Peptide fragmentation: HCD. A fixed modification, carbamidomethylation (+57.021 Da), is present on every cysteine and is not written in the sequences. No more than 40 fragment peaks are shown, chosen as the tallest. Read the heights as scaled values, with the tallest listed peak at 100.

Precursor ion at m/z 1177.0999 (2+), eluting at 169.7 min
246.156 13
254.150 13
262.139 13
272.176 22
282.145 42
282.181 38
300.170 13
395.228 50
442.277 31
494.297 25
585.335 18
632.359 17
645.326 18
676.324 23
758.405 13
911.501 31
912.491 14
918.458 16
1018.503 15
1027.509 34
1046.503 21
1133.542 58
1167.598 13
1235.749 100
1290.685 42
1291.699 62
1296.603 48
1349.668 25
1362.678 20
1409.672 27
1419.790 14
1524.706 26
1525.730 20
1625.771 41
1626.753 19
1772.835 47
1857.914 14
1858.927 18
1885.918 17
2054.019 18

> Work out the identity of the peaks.
246.156 (y2), 272.176 (a2), 282.181 (internal-LPA), 300.170 (b2), 645.326 (internal-PALFTD), 676.324 (y6), 918.458 (y8), 1018.503 (y18-H2O^2+), 1027.509 (y18^2+), 1046.503 (y9), 1133.542 (y10), 1296.603 (y11), 1409.672 (y12), 1524.706 (y13), 1625.771 (y14), 1772.835 (y15), 1885.918 (y16), 2054.019 (y18)

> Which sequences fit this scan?
WLPALFTDLYSQEITAEEAR (99%)

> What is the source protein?
Vacuolar-sorting protein SNF8 (SNF8, Q96H20), residues 235 to 254.